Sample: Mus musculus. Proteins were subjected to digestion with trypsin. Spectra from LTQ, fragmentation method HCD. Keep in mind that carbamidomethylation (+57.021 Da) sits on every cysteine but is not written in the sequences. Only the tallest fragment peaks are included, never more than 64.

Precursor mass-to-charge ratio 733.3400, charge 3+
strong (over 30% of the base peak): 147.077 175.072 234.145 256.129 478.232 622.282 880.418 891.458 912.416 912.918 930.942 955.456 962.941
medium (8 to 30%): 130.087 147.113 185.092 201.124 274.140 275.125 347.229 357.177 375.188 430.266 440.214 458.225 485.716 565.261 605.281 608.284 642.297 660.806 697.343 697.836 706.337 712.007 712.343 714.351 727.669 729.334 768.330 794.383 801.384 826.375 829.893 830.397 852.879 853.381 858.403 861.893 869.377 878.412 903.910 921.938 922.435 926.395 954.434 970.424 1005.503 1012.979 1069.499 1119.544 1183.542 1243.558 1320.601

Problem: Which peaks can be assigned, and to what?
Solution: 147.113: y1 | 234.145: y2 | 347.229: y3 | 714.351: y6 | 801.384: y7 | 858.403: y8 | 955.456: y9 | 478.232: y9^2 | 1069.499: y10 | 1183.542: y11 | 1320.601: y12 | 660.806: y12^2 | 729.334: y13^2 | 826.375: y15^2 | 861.893: y16^2 | 912.416: y17^2 | 962.941: y18^2 | 642.297: y18^3 | 175.072: b2 | 274.140: b3 | 375.188: b4 | 878.412: b9 | 565.261: b11^2 | 1243.558: b12 | 622.282: b12^2 | 852.879: b17^2 | 926.395: b18^2 | 130.087: y1-NH3 | 430.266: y4-CH4SO | 891.458: y9-CH4SO | 1005.503: y10-CH4SO | 1119.544: y11-CH4SO | 829.893: y16-CH4SO^2 | 853.381: y16-NH3^2 | 880.418: y17-CH4SO^2 | 903.910: y17-NH3^2 | 930.942: y18-CH4SO^2 | 954.434: y18-NH3^2 | 256.129: b3-H2O | 357.177: b4-H2O | 458.225: b5-H2O | 147.077: a2 | 712.007: parent-CH4SO^3 | 727.669: parent-NH3^3 | 201.124: internal VT | 275.125: internal HH | 712.343: parent-CH4SO^3 13C | 830.397: y16-CH4SO^2 13C | 912.918: y17^2 13C

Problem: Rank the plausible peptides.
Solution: {"SSVTTAGHHHNNPGSGYM(ox)LSK": "99%"}